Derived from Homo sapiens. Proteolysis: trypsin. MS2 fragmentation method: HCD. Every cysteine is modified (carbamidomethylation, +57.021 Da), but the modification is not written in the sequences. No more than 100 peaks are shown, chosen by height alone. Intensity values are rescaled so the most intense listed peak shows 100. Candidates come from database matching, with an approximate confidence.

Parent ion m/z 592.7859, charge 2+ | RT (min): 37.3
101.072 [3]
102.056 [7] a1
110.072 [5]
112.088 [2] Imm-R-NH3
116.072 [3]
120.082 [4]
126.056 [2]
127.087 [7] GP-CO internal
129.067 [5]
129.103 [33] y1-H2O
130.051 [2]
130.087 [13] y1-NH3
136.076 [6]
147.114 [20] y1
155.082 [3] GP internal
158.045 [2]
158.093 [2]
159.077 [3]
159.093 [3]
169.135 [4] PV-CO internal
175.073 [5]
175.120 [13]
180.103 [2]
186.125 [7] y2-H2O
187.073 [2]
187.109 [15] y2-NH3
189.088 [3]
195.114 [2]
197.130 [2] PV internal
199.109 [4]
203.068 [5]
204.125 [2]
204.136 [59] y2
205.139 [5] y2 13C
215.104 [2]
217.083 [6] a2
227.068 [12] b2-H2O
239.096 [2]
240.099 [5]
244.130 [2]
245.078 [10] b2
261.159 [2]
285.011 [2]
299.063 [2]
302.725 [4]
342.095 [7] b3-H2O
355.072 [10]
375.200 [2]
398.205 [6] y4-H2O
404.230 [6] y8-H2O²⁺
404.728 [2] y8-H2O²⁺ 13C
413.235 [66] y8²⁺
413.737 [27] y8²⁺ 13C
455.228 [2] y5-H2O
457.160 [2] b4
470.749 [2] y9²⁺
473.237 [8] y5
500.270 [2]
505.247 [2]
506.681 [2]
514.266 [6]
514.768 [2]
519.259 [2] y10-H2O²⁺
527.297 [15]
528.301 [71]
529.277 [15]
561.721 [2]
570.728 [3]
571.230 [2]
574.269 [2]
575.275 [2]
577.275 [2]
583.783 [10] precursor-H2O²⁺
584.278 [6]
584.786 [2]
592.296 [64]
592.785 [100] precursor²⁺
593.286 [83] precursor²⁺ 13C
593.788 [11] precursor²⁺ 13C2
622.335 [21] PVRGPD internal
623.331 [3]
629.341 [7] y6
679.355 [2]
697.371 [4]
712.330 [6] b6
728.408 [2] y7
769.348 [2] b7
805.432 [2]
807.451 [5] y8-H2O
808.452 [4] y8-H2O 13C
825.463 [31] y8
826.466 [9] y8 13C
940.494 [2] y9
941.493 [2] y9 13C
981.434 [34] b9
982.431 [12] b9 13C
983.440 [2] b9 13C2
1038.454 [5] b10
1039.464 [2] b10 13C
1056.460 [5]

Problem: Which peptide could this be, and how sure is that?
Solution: EN[Deamidated]DPVRGPDGK (99%)

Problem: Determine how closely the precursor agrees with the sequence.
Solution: Theoretical m/z = 592.7807, thus error = +8.7 ppm.

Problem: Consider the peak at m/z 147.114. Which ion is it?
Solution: The peak at m/z 147.114 belongs to y1, i.e. the last residue (K), charge 1+.